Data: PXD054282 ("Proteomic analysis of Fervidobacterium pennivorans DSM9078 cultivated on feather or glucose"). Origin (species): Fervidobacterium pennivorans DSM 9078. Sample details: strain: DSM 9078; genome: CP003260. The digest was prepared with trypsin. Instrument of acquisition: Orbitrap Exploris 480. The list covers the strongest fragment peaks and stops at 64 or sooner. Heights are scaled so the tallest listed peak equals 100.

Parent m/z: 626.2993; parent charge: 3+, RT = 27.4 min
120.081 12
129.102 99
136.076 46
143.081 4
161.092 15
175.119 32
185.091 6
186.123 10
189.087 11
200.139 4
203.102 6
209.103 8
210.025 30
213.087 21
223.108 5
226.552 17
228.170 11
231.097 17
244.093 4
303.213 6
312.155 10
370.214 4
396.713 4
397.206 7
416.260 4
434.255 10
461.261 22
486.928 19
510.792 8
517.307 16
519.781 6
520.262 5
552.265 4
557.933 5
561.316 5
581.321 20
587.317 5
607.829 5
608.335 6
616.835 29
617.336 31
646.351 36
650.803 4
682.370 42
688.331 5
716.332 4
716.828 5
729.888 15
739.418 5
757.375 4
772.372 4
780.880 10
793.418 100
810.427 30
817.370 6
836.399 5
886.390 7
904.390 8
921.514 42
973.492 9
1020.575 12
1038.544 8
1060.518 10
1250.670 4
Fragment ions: 175.119 is y1 +R, 303.213 is y2 +K, 434.255 is y3 +M, 581.321 is y4 +F, 682.370 is y5 +T, 810.427 is y6 +Q, 973.492 is y7 +Y, 1060.518 is y8 +S, 716.828 is y11^2 +DQE, 780.880 is y12^2 +K, 189.087 is b2 +TS, 688.331 is b6, 817.370 is b7 +E, 904.390 is b8 +S, 396.713 is y6-H2O^2, 397.206 is y6-NH3^2, 650.803 is y10-NH3^2, 772.372 is y12-NH3^2, 836.399 is y13-NH3^2, 886.390 is b8-H2O, 161.092 is a2, 244.093 is internal-DQ, 120.081 is immonium F, 136.076 is immonium Y
Peptide matches:
* TSQKDQESYQTFMKR | 99%
Mods: none; Molecular formula: C79H125N23O28S; Calculated monoisotopic mass: 1875.8785 Da; Precursor mass error: -1.3 ppm; Explained intensity: 32%; From protein: ABC-type multidrug transport system, ATPase and permease component (Ferpe_1072, H9UCD5); Protein's organism: Fervidobacterium pennivorans; Observed mass: 1875.876 Da; Order taken from the database: T1-S2, D5-Q6